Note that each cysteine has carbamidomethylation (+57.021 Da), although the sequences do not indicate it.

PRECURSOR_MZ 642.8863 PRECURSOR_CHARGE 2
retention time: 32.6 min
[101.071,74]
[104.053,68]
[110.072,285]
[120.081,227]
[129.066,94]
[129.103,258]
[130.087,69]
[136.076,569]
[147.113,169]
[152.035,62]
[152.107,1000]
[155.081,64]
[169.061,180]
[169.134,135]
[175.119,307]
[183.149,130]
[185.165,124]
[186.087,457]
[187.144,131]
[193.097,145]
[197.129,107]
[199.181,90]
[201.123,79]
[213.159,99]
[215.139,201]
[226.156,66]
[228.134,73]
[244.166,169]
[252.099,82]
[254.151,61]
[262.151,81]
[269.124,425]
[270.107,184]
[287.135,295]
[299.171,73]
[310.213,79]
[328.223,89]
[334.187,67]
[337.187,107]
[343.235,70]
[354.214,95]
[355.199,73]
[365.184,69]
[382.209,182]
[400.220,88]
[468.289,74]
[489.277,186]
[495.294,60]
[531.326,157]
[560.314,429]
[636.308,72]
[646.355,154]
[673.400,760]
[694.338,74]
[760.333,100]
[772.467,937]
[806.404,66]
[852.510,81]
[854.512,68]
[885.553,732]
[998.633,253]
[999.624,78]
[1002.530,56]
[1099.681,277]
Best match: GQTLLVIANLSR
Match confidence: 99%
Modifications: none
Monoisotopic mass: 1283.7561 Da
Precursor error: +1.5 ppm
Intensity explained: 57%
Cleavages seen: 9 of 11
Source protein: Trehalose-6-phosphate hydrolase (treC, P28904)
Protein positions: 496-507
Protein's organism: Escherichia coli
Precursor neutral mass: 1283.758 Da
Stretches of unproven order: G1-Q2, N9-L10
Marked peaks:
ion	m/z
y7+	772.467
y6+	673.400
y8+	885.553
b2+	186.087
y5+	560.314
b3-H2O+	269.124
y1+	175.119
b3+	287.135
y10+	1099.681
y9+	998.633
internal TL	215.139
y4+	489.277
b3-NH3+	270.107
b4-H2O+	382.209
b2-NH3+	169.061
internal TL-CO	187.144
internal LV-CO	185.165
internal TL-H2O	197.129
internal LV	213.159
internal TLL	328.223
b4+	400.220
y2+	262.151
internal TLL-H2O	310.213
internal LS	201.123
immonium Q	101.071
internal NL	228.134
internal IAN	299.171
b5-H2O+	495.294

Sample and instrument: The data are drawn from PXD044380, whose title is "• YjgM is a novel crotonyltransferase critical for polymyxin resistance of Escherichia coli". Sampled organism(s): Escherichia coli. Sample conditions: material: whole-cell protein; genotype: wild type; extract: crotonyl-lysine peptide enrichment. The digestion used trypsin. These are HCD spectra acquired on Q Exactive.